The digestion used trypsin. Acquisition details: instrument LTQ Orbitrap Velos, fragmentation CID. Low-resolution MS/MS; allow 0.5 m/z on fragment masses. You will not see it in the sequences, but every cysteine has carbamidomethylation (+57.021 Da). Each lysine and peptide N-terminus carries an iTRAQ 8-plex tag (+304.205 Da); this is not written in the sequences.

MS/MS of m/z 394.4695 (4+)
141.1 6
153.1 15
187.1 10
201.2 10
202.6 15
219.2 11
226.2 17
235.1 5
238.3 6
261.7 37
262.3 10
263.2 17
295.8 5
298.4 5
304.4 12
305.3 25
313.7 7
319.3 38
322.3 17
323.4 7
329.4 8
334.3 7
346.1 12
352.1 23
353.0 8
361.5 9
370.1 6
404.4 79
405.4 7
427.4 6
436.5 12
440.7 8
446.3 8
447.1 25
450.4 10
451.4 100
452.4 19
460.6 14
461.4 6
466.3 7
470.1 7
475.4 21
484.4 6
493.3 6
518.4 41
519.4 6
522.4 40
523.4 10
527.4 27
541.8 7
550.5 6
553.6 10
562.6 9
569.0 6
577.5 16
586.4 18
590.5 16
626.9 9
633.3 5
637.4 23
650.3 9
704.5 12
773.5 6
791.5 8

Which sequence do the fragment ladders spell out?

The precursor's neutral mass is 1573.849 Da, given m/z 394.4695 and charge 4+.

For the y series, read from the C-terminus and start from water plus a proton (19.018):
y1 451.4: +432.4 = K(+304.21)
y2 522.4: +71.0 = A
y3 637.4: +115.0 = D
MH+ - last y ion: 937.5 = an open gap

b series (read from the N-terminus; start 1.007, a proton):
b1 404.4: +403.4 = V with the terminal +304.21
b2 475.4: +71.0 = A
b3 590.5: +115.1 = D
b4 704.5: +114.0 = N
b5 791.5: +87.0 = S

The complement of y 637.4 lies 147.0 from b 791.5: F

Matched to VADNSFDAK, 1573.856 Da calc.

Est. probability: 99%
Assigned peaks:
m/z 451.4: y1
m/z 226.2: y1++
m/z 522.4: y2
m/z 261.7: y2++
m/z 637.4: y3
m/z 319.3: y3++
m/z 436.5: y5++
m/z 493.3: y6++
m/z 586.4: y8++
m/z 404.4: b1
m/z 475.4: b2
m/z 590.5: b3
m/z 704.5: b4
m/z 791.5: b5
m/z 527.4: b7++
m/z 427.4: y5-H2O++
m/z 484.4: y6-H2O++
m/z 541.8: y7-H2O++
m/z 773.5: b5-H2O
m/z 518.4: b7-H2O++
m/z 405.4: b1 isotope
m/z 452.4: y1 isotope
m/z 523.4: y2 isotope